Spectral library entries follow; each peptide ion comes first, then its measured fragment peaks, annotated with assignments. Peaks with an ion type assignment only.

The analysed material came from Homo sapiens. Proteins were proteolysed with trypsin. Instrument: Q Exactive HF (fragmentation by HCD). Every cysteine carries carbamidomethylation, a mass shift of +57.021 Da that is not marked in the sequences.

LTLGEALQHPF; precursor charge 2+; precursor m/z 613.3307
120.081	31% "F immonium"
187.144	100% "a2"
197.128	59% "b2-H2O"
215.138	75% "b2"
258.108	17% "int. GEA"
263.138	42% "y2"
310.213	13% "b3-H2O"
371.192	16% "int. LGEA"
379.208	14% "int. LQH"
382.186	16% "y3-H2O"
400.197	41% "y3"
450.245	13% "int. ALQH"
641.340	15% "y5"
712.376	33% "y6"
898.440	64% "y8"
1011.524	21% "y9"
Confidence in the match: 99%

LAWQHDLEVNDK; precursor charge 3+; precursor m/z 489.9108
129.102	37% "y1-H2O"
130.086	25% "y1-NH3"
147.112	46% "y1"
157.133	12% "a2"
159.091	11% "W immonium"
185.128	5% "b2"
244.128	11% "y2-H2O"
262.139	58% "y2"
329.144	10% "int. VND"
371.206	11% "b3"
376.181	5% "y3"
475.249	100% "y4"
485.235	7% "y8(2+)"
540.756	5% "y9-NH3(2+)"
832.404	5% "y7"
969.461	6% "y8"
Confidence in the match: 98%

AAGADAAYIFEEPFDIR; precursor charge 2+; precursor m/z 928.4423
120.080	71% "F immonium"
129.066	21% "int. AG"
136.075	55% "Y immonium"
175.119	45% "y1"
200.103	50% "b3"
227.103	19% "int. EP"
244.092	21% "int. GAD"
253.128	16% "b4-H2O"
271.140	20% "b4"
288.202	98% "y2"
315.129	26% "int. AGAD"
329.144	18% "int. ADAA"
368.157	20% "b5-H2O"
386.169	20% "b5"
457.203	17% "b6"
647.348	50% "y5"
1052.501	100% "y8"
1165.585	60% "y9"
1328.641	75% "y10"
1399.681	44% "y11"
Confidence in the match: 99%